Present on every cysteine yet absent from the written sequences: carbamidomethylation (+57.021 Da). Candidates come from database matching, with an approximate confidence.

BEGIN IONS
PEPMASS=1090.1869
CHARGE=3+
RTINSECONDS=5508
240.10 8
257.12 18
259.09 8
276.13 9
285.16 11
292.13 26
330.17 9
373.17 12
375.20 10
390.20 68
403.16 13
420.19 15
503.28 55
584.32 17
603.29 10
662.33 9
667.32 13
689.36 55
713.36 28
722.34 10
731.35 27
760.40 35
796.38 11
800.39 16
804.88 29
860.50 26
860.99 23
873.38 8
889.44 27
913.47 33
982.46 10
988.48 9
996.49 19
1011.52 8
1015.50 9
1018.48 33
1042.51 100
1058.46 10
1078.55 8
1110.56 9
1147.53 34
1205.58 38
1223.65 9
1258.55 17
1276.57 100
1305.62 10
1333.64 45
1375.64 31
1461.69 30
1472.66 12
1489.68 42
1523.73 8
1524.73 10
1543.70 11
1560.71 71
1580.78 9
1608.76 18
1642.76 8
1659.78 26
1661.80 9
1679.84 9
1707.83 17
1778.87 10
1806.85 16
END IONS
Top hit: GQRLEESLEYQQFVANVEEEEAWINEK via the M+1 peak
Conf.: very likely
PTMs: none
Calculated monoisotopic mass: 3266.5368 Da
Protein match: Spectrin alpha chain, non-erythrocytic 1 (SPTAN1, Q13813)
Protein positions: 1863-1889
Protein's organism: Homo sapiens
Measured neutral mass: 3267.539 Da (M+1 peak)
Order not shown by the fragments: G1-E5, N25-K27
Fragment matches:
int QQ: 257.12
int EE: 259.09
int QF: 276.13
int VAN: 285.16
int YQ: 292.13
int ESL: 330.17
y3-NH3: 373.17
int QFV: 375.20
y3: 390.20
int YQQ: 420.19
y4: 503.28
b5: 584.32
b10++: 603.29
b11++: 667.32
y5: 689.36
b6: 713.36
b12-H2O++: 722.34
b12++: 731.35
y6: 760.40
b7: 800.39
b13++: 804.88
y7: 889.44
b8: 913.47
b17++: 996.49
y8: 1018.48
b9: 1042.51
y9: 1147.53
b10: 1205.58
y10-H2O: 1258.55
y10: 1276.57
b11: 1333.64
y11: 1375.64
b12: 1461.69
y12-NH3: 1472.66
y12: 1489.68
y13-NH3: 1543.70
y13: 1560.71
a13: 1580.78
b13: 1608.76
y14-NH3: 1642.76
y14: 1659.78
a14: 1679.84
b14: 1707.83
b15: 1778.87
y15: 1806.85

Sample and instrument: Sampled organism(s): Homo sapiens. Conditions of this sample: material: lung tissue; clinical group: adjacent non-malignant lung tissue; method: nanoLC-MS/MS, Q Exactive Plus, data-dependent, label-free. Proteolytic enzyme: trypsin. The fragments were produced by HCD.